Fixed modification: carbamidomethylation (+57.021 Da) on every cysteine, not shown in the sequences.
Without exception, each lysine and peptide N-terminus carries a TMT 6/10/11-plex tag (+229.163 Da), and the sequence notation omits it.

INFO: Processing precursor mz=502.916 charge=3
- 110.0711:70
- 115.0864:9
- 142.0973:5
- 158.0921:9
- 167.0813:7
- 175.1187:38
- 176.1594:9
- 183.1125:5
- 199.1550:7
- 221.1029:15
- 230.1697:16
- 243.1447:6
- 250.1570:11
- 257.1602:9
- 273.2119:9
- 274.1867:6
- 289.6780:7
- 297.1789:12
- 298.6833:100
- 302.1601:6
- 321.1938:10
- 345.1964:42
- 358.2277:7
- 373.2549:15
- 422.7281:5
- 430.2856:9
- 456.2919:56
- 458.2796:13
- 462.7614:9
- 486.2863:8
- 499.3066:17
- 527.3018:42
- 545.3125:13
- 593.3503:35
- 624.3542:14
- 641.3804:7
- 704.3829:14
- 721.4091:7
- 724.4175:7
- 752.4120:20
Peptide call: DLS[Phospho]PQHM[Oxidation]VVR 0.99
PTMs: phosphorylation on S3 and oxidation on M7; Formula: C58[13C]4H105N17[15N]O21PS; Matched intensity: 57%; Organism: Homo sapiens
Ions assigned: 110.07: Imm-H | 158.09: y1-NH3 | 175.12: y1 | 230.17: tag ion | 257.16: y2-NH3 | 274.19: y2 | 345.20: b1 | 373.25: y3 | 430.29: a2 | 456.29: y4-CH4SO | 458.28: b2 | 527.30: b3-H3PO4 | 593.35: y5-CH4SO | 624.35: b4-H3PO4 | 721.41: y6-CH4SO | 752.41: b5-H3PO4

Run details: This one is from Homo sapiens. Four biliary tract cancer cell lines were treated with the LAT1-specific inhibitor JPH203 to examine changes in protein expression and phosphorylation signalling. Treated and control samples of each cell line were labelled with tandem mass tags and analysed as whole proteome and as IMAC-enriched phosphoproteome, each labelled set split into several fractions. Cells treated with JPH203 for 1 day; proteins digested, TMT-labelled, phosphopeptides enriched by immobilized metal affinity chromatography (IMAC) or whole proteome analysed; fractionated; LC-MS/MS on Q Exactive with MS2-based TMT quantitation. The sample: strain: KKU-100; material: biliary tract cancer cells; extract: IMAC phosphopeptide enrichment. Protease used: trypsin. The mass spectrometer was Q Exactive.